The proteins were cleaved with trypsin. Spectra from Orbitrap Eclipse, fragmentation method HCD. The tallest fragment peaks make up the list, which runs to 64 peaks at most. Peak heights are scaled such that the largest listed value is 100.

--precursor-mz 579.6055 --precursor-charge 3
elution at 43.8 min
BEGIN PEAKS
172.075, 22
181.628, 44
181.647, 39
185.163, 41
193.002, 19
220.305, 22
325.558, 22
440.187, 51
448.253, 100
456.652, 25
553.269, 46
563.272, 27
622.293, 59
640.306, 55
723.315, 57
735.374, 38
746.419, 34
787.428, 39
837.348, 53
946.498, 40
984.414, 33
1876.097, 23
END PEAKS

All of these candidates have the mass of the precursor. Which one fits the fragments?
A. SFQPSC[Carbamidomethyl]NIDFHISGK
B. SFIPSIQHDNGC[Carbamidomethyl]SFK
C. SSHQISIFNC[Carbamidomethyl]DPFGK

Candidate C: SSHQISIFNC[Carbamidomethyl]DPFGK. The matched b and y ions number 0 for A, 0 for B and 8 for C.

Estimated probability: 0.99
Fragment ions:
b(4): 440.187
y(4): 448.253
b(5): 553.269
y(5): 563.272
b(6)-H2O: 622.293
b(6): 640.306
y(6): 723.315
b(7)-H2O: 735.374
y(7): 837.348
y(8): 984.414